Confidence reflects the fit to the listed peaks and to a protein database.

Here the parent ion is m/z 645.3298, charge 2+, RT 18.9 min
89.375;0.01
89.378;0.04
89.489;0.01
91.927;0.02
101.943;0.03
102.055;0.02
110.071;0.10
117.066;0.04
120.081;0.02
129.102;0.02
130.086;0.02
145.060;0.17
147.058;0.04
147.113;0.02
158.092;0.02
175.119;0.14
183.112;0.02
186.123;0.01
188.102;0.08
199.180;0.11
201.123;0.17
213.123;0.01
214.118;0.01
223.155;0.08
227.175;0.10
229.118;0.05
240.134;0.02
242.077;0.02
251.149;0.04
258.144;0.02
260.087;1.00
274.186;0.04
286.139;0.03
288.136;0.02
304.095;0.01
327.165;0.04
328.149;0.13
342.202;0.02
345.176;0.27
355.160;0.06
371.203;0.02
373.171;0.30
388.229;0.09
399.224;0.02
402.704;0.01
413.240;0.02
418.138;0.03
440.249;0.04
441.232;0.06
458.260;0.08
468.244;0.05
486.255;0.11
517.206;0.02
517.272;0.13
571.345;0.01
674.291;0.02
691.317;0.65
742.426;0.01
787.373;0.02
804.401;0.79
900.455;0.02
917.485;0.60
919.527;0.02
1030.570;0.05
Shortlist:
1. SGDILLC(pam)ENVR	highly likely, 90%
Molecular formula: C53H92N16O19S
Precursor mass error: +0.4 ppm
Backbone bonds with an ion: 9 of 10
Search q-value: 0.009
Protein match: Phosphoglycerate kinase (pgk, B5Y8I0)
Protein positions: 109-119
Stretches of unproven order: S1-G2
Fragment annotation:
175.119	y1+
274.186	y2+
388.229	y3+
517.272	y4+
691.317	y5+
804.401	y6+
402.704	y6++
917.485	y7+
1030.570	y8+
145.060	b2+
260.087	b3+
373.171	b4+
486.255	b5+
158.092	y1-NH3+
371.203	y3-NH3+
674.291	y5-NH3+
787.373	y6-NH3+
900.455	y7-NH3+
242.077	b3-H2O+
355.160	b4-H2O+
468.244	b5-H2O+
117.066	a2+
345.176	a4+
458.260	a5+
186.123	internal NV-CO
199.180	internal IL-CO
201.123	internal DI-CO
214.118	internal NV
227.175	internal IL
229.118	internal DI
286.139	internal GDI
288.136	internal LC(pam)
304.095	internal C(pam)E
342.202	internal DIL
399.224	internal GDIL
418.138	internal C(pam)EN
517.206	internal C(pam)ENV
102.055	imm. E

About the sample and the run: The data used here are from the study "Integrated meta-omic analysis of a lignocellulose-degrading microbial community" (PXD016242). The sample: organism: SEM1b microbial consortium (Ruminiclostridium thermocellum, Coprothermobacter proteolyticus, Methanothermobacter thermautotrophicus and others); material: cells from culture; medium: spruce cellulose medium; time: 18 h. The digesting enzyme was trypsin. Acquired on Q Exactive with HCD.